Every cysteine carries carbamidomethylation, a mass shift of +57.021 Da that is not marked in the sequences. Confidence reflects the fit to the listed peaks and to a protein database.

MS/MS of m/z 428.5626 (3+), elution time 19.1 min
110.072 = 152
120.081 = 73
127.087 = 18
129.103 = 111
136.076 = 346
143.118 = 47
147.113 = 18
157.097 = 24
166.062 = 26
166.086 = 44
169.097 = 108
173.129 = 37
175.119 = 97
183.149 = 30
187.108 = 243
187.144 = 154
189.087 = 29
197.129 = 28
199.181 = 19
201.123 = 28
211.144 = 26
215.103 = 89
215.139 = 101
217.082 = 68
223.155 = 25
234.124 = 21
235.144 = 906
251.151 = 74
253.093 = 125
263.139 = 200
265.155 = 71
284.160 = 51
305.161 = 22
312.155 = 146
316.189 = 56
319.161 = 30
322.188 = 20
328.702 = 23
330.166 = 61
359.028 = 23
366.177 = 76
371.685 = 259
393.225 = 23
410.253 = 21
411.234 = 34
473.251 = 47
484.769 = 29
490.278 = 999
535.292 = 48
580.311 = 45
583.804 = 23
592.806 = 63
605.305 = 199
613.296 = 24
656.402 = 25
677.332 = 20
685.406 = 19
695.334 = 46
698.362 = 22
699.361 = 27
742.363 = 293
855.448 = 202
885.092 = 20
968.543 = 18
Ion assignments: 175.12 y1 +R; 322.19 y2 +F; 393.23 y3 +A; 490.28 y4 +P; 605.31 y5 +D; 742.36 y6 +H; 371.69 y6++; 855.45 y7 +L; 484.77 y8++ +I; 535.29 y9++ +T; 592.81 y10++ +D; 215.10 b2 +VD; 305.16 y2-NH3; 473.25 y4-NH3; 583.80 y10-H2O++; 187.11 a2; 169.10 internal PA; 187.14 internal TI-CO; 189.09 internal DT-CO; 197.13 internal TI-H2O; 215.14 internal TI; 217.08 internal DT; 223.16 internal LH-CO; 251.15 internal LH; 253.09 internal HD; 312.16 internal DTI-H2O; 330.17 internal DTI; 366.18 internal LHD; 110.07 immonium H; 120.08 immonium F
Proposed peptide: VDTILHDPAFR (confident)
Formula: C58H90N16O17; Calculated monoisotopic mass: 1282.6670 Da; Backbone bonds with an ion: 10 of 10; Organism: Saccharomyces cerevisiae; Precursor neutral mass: 1282.666 Da; Cleavage: one end was not made by the enzyme; Stretches of unproven order: none

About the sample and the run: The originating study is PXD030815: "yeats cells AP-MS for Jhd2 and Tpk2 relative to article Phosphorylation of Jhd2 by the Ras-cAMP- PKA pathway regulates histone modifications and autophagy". The sample was obtained from Saccharomyces cerevisiae. The sample: material: affinity-purified protein complexes from cell lysate; medium: YPD rich medium; time: grown to OD600 1.0; extract: anti-FLAG or IgG bead affinity purification, on-bead trypsin digest. The protease here was trypsin. Precursors were fragmented using HCD; instrument: Q Exactive HF.